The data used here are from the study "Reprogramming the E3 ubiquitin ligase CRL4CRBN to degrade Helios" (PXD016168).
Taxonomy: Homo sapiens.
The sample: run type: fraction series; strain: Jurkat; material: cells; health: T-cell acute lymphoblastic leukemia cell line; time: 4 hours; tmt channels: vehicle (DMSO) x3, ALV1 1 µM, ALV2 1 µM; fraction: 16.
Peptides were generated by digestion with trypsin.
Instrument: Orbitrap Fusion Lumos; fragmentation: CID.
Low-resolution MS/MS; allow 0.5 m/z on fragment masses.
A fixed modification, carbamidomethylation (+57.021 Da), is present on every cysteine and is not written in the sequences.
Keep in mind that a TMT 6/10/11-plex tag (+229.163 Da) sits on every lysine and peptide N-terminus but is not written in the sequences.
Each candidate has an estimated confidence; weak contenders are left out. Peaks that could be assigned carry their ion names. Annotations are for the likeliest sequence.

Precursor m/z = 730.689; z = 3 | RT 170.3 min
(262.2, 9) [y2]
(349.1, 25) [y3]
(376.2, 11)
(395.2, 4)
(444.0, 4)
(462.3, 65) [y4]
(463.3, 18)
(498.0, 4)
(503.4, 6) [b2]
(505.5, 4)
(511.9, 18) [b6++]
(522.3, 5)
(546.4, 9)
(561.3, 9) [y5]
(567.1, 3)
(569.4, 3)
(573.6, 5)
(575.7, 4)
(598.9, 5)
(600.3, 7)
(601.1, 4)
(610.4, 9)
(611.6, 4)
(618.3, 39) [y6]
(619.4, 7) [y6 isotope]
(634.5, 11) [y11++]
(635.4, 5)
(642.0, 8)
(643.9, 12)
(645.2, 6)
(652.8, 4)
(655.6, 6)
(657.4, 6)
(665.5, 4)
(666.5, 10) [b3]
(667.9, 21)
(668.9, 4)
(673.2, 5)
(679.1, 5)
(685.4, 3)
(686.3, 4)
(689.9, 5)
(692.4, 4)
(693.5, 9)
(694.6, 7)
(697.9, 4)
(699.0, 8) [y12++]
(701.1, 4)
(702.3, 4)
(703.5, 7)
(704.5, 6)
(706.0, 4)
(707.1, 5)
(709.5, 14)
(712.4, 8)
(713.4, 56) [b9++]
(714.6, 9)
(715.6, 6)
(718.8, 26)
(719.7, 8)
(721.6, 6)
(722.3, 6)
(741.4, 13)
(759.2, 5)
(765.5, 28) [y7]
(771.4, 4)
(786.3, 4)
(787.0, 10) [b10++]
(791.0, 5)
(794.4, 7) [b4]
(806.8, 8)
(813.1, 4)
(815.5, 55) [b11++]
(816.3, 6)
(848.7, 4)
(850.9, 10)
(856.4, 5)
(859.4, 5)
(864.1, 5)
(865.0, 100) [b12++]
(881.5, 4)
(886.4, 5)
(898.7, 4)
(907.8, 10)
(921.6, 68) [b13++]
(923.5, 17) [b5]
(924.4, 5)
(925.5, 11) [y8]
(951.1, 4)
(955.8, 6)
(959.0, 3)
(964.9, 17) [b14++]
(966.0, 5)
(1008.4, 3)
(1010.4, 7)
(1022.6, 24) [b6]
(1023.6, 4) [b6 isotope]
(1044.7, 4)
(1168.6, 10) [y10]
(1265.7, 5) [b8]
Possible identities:
1. ICYQEVS[+27.9949]QCFGVLSSR (confidence 0.90)
Mods: formylation on S7; Bonds covered: 12 of 15; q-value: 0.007; Neutral mass: 2189.045 Da; Order not fixed by the main ion series: I1-C2, S7-Q8, S15-R16